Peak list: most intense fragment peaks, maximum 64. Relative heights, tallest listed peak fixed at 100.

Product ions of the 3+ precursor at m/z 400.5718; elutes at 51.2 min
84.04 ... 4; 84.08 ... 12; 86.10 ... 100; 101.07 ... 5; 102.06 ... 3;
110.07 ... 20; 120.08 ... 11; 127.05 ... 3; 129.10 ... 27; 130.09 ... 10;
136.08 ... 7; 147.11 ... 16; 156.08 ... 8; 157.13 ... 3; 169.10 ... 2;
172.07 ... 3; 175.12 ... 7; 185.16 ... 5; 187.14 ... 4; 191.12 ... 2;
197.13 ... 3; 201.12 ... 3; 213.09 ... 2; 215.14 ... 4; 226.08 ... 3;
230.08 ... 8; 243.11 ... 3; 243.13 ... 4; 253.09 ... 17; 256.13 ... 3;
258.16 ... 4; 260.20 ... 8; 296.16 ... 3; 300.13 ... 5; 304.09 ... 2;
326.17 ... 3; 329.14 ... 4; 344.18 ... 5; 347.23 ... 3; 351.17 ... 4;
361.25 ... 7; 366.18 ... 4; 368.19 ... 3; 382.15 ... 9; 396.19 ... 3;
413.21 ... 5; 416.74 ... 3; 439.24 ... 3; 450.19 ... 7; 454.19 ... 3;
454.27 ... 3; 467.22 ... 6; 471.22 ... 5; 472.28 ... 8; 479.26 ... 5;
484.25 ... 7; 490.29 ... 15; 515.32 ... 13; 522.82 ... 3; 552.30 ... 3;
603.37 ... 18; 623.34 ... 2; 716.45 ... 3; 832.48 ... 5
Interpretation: GNQLAIIETIK (0.99)
Elemental formula: C53H94N14O17 | Calculated monoisotopic mass: 1198.6921 Da | Error: +1.2 ppm | Intensity explained: 60% | Cleavages seen: 9 of 10 | Neutral mass: 1198.694 Da | Stretches of unproven order: G1-N2
Identified fragments: 84.04 (immonium E-H2O), 84.08 (immonium K-NH3), 86.10 (immonium L/I), 101.07 (immonium Q), 102.06 (immonium E), 129.10 (y1-H2O), 130.09 (y1-NH3), 147.11 (y1), 172.07 (b2), 187.14 (int TI-CO), 197.13 (int TI-H2O), 215.14 (int TI), 243.11 (int NQ), 243.13 (int IE), 260.20 (y2), 300.13 (b3), 326.17 (int IET-H2O), 344.18 (int IET), 361.25 (y3), 396.19 (b4-NH3), 413.21 (b4), 467.22 (b5-NH3), 472.28 (y4-H2O), 484.25 (b5), 490.29 (y4), 603.37 (y5), 716.45 (y6)
Further peaks fit a co-eluting peptide: DNVAAIVPASLK, 3+, precursor 399.90. Ions: 230.08 (b2), 329.14 (b3), 347.23 (y3), 471.22 (b5), 515.32 (y5)

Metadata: The analysed material came from Maribacter sp. MAR_2009_72. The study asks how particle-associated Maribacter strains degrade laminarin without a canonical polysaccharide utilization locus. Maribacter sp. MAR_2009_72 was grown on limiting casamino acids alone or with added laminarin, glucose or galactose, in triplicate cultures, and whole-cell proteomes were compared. The sample: strain: MAR_2009_72 (DSM 29384); material: cells; medium: HaHa_100V with 0.3 g/L casamino acids; treatment: galactose; dose: 2 g/L; time: harvest at OD600 0.25. The protease here was trypsin. Data were collected with HCD fragmentation on Q Exactive HF.